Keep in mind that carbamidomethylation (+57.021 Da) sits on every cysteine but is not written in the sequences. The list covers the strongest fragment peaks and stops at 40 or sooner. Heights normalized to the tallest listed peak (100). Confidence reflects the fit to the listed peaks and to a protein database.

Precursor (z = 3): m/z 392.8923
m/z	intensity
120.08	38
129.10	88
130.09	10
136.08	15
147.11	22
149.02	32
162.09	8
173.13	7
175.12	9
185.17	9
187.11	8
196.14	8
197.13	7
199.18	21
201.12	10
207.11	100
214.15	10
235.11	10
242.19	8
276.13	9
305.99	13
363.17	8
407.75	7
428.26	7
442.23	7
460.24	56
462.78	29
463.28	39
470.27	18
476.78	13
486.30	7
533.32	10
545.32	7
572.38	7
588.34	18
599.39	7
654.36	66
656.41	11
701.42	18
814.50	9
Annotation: 147.11 = y1 +K; 460.24 = y4 +PSE; 588.34 = y5 +K; 701.42 = y6 +L; 814.50 = y7 +I; 407.75 = y7++; 545.32 = y9++ +FQ; 235.11 = b2 +SF; 363.17 = b3 +Q; 129.10 = y1-H2O; 130.09 = y1-NH3; 442.23 = y4-H2O; 462.78 = y8-H2O++; 463.28 = y8-NH3++; 207.11 = a2; 242.19 = internal LK; 120.08 = immonium F
Candidate: SFQILKPSEK
Estimated probability: 99%
Alternative assignments: -
Chemical formula: C54H89N13O16; Monoisotopic mass: 1175.6550 Da; Precursor mass error: +0.0 ppm; Explained intensity: 60%; Cleavages seen: 7 of 9; Protein: Serine/threonine-protein phosphatase PP1-beta catalytic subunit (PPP1CB, P62140); Protein's organism: Homo sapiens; Observed mass: 1175.655 Da

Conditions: Sample organism: Homo sapiens. Fragmentation: HCD.